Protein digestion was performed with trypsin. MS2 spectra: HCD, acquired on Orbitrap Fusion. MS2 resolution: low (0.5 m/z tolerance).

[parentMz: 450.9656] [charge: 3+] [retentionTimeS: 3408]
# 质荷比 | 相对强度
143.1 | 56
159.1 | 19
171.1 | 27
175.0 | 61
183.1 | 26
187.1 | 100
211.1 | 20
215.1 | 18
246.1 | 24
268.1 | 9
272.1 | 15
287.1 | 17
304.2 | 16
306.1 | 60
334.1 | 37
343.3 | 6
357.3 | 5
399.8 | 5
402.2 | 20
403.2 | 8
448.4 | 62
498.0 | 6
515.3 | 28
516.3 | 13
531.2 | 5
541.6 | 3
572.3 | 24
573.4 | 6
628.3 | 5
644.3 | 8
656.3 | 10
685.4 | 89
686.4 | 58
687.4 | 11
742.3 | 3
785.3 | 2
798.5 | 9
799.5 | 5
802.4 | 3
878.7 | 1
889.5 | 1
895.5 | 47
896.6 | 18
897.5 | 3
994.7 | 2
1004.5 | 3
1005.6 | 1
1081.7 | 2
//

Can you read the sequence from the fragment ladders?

In neutral form, the 3+ precursor at m/z 450.9656 has a mass of 1349.875 Da.

y series (read from the C-terminus; start 19.018, water plus a proton):
y1 175.0: +156.0 = R
y3 402.2: +227.2 = a gap (could be A + R, or K/Q + V, or L/I + N, in either order)
y4 515.3: +113.1 = L/I
y5 572.3: +57.0 = G
y6 685.4: +113.1 = L/I
y7 798.5: +113.1 = L/I
y8 895.5: +97.0 = P
y9 994.7: +99.2 = V
y10 1081.7: +87.0 = S
The last y ion falls 269.2 short of MH+, which corresponds to a gap (could be L/I + R, in either order)

The b ions, taken from the N-terminus, build up from a proton (1.007):
b2 171.1: +170.1 = a gap (could be A + V, or G + L/I, in either order)
b ion 357.3: +186.2 = a gap (could be W, or A + D, or E + G, or S + V, in either order)

Given the precursor mass, the b ion at 171.1 and the y ion at 1081.7 break bonds that are 99.1 apart: V

Together the steps give {170.1}VSVPLLGL{227.2}R, with each open stretch written as its mass. Mass does not tell L from I, so L stands for either.

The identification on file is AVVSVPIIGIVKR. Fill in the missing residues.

AV accounts for the 170.1 gap (calc. 170.106).
VK accounts for the 227.2 gap (calc. 227.163).
Peptide mass: 1349.876 Da (calculated).

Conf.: very strong, 99%
Ion assignments: 175.0 y1, 402.2 y3, 515.3 y4, 572.3 y5, 287.1 y5++, 685.4 y6, 343.3 y6++, 798.5 y7, 399.8 y7++, 895.5 y8, 448.4 y8++, 994.7 y9, 498.0 y9++, 1081.7 y10, 541.6 y10++, 171.1 b2, 357.3 b4, 334.1 b7++, 268.1 b6-H2O++, 143.1 a2, 403.2 y3 M+1, 573.4 y5 M+1, 799.5 y7 M+1, 896.6 y8 M+1